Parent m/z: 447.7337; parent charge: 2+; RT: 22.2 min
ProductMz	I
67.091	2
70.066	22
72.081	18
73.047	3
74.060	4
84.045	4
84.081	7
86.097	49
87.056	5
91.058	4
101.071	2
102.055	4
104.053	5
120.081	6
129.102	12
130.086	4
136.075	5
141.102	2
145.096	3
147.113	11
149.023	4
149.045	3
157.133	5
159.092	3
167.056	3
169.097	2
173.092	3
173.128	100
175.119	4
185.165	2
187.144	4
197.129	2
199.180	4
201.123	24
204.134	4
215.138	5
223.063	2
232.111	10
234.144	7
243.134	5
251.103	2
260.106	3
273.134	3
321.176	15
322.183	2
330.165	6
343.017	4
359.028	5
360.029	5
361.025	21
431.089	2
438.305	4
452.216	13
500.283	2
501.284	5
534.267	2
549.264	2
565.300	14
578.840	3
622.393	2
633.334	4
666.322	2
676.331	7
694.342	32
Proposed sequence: SLEIMSSK (confident, 99%)
Mods: none | Calculated monoisotopic mass: 893.4528 Da | Precursor mass error: +0.0 ppm | Backbone bonds with an ion: 6 of 7 | Observed mass: 893.453 Da | Residues the ladder does not order: S1-L2
Peaks accounted for: 147.11 is y1, 234.14 is y2, 321.18 is y3, 452.22 is y4, 565.30 is y5, 694.34 is y6, 201.12 is b2, 330.17 is b3, 129.10 is y1-18, 130.09 is y1-17, 676.33 is y6-18, 173.13 is a2, 215.14 is internal LE-28, 243.13 is internal LE, 84.05 is immonium E-18, 84.08 is immonium K-17, 86.10 is immonium L/I, 102.06 is immonium E, 104.05 is immonium M

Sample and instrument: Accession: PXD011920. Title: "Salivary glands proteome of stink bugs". Sample details: material: salivary glands (mature females); extract: soluble protein, trypsin digest. The proteins were cleaved with trypsin. The peptides were measured on Q Exactive Plus.